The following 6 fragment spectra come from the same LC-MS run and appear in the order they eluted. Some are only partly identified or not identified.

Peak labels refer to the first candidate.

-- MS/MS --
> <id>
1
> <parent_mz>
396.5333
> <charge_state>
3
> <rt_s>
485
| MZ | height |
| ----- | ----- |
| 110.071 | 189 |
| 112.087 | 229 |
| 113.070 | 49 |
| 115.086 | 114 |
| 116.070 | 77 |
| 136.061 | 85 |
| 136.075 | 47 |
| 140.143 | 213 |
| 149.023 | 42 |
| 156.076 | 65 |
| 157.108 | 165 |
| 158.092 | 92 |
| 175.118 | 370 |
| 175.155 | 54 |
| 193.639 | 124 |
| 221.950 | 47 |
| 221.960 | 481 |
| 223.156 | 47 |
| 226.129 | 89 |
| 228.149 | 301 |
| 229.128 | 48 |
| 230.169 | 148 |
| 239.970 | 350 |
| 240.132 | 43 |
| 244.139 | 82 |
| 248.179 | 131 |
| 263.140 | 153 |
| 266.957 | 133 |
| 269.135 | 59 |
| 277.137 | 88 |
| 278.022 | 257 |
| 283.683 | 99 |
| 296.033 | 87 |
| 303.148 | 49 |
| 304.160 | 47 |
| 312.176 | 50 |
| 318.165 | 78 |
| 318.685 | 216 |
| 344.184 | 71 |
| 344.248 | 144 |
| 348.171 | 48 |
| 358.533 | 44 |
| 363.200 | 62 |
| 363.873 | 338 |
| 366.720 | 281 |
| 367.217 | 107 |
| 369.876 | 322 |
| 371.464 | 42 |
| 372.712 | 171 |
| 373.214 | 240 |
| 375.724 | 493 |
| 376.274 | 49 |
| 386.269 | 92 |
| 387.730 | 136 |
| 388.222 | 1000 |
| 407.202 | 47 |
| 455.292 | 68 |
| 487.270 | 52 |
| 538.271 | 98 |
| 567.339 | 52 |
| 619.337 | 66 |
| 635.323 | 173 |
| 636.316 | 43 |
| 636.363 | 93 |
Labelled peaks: 110.071: immonium H, 112.087: immonium R-NH3, 157.108: y1-H2O, 158.092: y1-NH3, 175.118: y1, 193.639: b1 2+, 228.149: b2-H3PO4 2+, 230.169: tag ion, 277.137: b2 2+, 312.176: y2, 318.165: y5 2+, 363.873: p-H3PO4 3+, 386.269: b1, 455.292: b2-H3PO4, 538.271: y4, 635.323: y5
Peptide: (+229.16)-RS(+79.97)PPEHR [possible, 50%]; else anything else [possible, 50%]
Measured neutral mass: 1186.578 Da

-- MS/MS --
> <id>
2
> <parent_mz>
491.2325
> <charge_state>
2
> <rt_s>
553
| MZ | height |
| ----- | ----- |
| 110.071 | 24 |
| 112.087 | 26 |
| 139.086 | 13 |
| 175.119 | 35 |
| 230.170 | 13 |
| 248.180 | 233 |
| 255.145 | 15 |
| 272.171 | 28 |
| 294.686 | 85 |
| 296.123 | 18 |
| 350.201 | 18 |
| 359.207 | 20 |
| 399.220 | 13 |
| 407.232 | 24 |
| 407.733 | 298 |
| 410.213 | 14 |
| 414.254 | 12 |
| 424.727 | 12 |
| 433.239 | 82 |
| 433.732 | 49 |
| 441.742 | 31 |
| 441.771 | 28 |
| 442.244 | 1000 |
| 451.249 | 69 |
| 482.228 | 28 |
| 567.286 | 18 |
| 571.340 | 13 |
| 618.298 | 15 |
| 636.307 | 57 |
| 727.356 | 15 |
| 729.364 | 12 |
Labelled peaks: -
Peptide: no confident match
Measured neutral mass: 980.450 Da

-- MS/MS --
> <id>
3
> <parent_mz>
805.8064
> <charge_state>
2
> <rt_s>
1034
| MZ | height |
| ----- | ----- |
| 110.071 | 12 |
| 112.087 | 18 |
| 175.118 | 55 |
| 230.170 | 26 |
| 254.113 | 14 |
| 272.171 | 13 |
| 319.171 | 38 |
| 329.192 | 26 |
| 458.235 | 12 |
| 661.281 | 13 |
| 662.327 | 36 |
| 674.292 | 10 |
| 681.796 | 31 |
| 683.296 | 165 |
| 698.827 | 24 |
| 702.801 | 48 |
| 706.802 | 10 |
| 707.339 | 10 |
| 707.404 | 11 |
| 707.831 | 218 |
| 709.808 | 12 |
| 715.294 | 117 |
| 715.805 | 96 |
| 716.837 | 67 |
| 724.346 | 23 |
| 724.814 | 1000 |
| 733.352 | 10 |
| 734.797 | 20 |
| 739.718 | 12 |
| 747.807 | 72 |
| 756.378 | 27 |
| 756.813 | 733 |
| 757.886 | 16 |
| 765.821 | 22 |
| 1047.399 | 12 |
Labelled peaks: 112.087: immonium R-NH3, 175.118: y1, 230.170: tag ion, 272.171: y2, 329.192: y3, 458.235: y4, 756.813: p-H3PO4 2+
Peptide: (+229.16)-S(+79.97)VC(+57.02)S(+79.97)ENSEGPR [unlikely, 10%]; else (+229.16)-S(+79.97)VC(+57.02)SENS(+79.97)EGPR [unlikely, 10%]; else (+229.16)-SVC(+57.02)S(+79.97)ENS(+79.97)EGPR [unlikely, 5%]; else anything else [likely, 75%]
Measured neutral mass: 1609.598 Da

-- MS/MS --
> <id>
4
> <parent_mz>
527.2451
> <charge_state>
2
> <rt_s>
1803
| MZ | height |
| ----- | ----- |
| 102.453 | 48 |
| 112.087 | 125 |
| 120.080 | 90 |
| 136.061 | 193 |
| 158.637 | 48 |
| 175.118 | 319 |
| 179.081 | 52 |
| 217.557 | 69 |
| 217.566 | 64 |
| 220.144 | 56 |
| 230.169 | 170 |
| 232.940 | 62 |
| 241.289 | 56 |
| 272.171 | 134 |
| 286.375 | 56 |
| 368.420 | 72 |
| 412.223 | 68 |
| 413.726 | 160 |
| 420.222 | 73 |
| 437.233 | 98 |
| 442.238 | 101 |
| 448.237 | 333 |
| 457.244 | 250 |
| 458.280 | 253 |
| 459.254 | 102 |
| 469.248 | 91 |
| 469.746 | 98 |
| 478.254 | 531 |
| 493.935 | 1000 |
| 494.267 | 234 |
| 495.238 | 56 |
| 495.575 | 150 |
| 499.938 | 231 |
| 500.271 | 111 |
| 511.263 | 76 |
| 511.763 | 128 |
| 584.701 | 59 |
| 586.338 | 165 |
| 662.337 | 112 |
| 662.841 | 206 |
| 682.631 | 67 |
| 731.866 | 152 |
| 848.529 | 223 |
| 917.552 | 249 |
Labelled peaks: -
Peptide: unassigned
Measured neutral mass: 1052.476 Da

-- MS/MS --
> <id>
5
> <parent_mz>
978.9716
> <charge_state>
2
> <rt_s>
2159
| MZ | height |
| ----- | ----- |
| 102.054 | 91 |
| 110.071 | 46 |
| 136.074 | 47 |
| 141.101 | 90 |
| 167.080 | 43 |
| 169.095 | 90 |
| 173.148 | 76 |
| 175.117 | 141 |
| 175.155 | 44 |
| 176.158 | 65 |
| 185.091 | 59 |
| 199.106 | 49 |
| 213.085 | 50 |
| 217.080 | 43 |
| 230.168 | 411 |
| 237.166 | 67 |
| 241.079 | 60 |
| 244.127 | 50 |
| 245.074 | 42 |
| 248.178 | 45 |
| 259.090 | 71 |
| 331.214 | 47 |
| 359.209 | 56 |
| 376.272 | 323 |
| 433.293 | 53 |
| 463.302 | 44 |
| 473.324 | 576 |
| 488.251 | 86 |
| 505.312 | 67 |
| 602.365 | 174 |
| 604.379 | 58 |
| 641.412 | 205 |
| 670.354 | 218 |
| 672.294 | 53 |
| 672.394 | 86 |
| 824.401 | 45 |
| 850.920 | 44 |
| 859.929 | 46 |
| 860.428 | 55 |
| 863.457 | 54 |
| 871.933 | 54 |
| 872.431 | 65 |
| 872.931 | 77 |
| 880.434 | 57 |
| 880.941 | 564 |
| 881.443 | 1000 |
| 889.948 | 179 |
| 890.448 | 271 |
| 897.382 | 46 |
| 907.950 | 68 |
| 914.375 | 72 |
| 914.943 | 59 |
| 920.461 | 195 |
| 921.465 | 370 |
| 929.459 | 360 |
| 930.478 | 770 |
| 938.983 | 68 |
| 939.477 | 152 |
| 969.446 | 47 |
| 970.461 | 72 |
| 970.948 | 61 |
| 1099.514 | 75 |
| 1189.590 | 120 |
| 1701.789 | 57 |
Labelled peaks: 102.054: immonium E, 230.168: tag ion, 331.214: a1, 359.209: b1, 376.272: y1, 488.251: b2, 505.312: y2, 602.365: y3, 670.354: b4-H3PO4, 1189.590: y8
Peptide: (+229.16)-EELS(+79.97)PTEMEPEK(+229.16) [possible, 50%]; else anything else [possible, 50%]
Measured neutral mass: 1955.929 Da

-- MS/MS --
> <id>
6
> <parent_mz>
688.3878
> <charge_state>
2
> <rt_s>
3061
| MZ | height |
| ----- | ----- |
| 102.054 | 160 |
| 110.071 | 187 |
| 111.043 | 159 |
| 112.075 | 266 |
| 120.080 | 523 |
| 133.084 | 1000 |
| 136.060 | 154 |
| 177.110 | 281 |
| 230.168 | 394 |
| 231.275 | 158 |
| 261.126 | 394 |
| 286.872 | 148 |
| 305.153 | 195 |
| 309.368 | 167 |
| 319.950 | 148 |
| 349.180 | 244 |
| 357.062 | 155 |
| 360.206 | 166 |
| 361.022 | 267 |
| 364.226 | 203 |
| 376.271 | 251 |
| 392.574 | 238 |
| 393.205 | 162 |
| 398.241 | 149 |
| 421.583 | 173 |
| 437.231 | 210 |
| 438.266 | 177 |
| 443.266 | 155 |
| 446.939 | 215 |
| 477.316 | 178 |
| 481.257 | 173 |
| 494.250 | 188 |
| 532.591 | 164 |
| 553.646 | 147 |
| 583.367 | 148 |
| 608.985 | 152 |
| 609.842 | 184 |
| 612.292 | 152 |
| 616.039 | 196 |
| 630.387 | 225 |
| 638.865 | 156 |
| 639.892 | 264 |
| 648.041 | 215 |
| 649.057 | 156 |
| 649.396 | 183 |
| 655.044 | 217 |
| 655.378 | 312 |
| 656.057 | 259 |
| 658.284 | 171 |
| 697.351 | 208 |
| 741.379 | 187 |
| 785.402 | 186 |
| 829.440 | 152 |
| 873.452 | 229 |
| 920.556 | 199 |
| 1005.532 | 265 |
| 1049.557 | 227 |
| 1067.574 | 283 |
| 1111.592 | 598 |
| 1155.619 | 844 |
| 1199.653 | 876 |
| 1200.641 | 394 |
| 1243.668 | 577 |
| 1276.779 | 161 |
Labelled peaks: -
Peptide: unassigned
Measured neutral mass: 1374.761 Da

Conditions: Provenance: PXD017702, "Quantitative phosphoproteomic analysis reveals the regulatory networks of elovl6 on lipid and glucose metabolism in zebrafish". Sample species: Danio rerio. Conditions of this sample: material: liver; extract: IMAC phosphopeptide enrichment; tmt mix: wild type and elovl6 knockout livers. Digestion protease: trypsin. Acquisition details: instrument Q Exactive Plus, fragmentation HCD.